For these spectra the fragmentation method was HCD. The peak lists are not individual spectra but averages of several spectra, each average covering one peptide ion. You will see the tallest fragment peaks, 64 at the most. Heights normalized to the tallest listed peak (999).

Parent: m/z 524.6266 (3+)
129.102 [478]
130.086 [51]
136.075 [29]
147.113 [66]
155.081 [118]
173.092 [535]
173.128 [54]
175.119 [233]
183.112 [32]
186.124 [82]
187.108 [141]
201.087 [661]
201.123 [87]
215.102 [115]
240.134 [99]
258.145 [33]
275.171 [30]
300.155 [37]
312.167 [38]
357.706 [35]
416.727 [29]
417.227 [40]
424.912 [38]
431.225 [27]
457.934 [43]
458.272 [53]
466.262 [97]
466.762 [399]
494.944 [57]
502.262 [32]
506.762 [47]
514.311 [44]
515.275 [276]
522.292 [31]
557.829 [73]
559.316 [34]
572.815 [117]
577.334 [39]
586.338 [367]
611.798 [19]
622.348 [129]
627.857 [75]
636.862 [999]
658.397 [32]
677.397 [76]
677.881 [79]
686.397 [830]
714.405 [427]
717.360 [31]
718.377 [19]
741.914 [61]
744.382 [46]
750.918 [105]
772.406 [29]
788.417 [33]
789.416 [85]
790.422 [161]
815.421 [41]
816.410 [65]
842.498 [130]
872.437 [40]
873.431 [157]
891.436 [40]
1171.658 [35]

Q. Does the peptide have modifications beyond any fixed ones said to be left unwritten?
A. No, none.

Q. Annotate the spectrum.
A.
* 147.113 = y1 +K
* 275.171 = y2 +Q
* 714.405 = y5 +PWR
* 357.706 = y5²⁺
* 842.498 = y6 +K
* 514.311 = y8²⁺ +GK
* 557.829 = y9²⁺ +S
* 586.338 = y10²⁺ +G
* 636.862 = y11²⁺ +T
* 424.912 = y11³⁺
* 686.397 = y12²⁺ +V
* 457.934 = y12³⁺
* 750.918 = y13²⁺ +E
* 201.087 = b2 +AE
* 300.155 = b3 +V
* 129.102 = y1-H2O
* 130.086 = y1-NH3
* 258.145 = y2-NH3
* 577.334 = y10-H2O²⁺
* 627.857 = y11-H2O²⁺
* 677.397 = y12-H2O²⁺
* 677.881 = y12-NH3²⁺
* 741.914 = y13-H2O²⁺
* 173.092 = a2
* 173.128 = internal-VT-CO
* 183.112 = internal-VT-H2O
* 186.124 = internal-GK
* 201.123 = internal-VT
* 458.272 = y12³⁺ isotope

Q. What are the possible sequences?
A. AEVTGSGKKPWRQK [very high, 99%]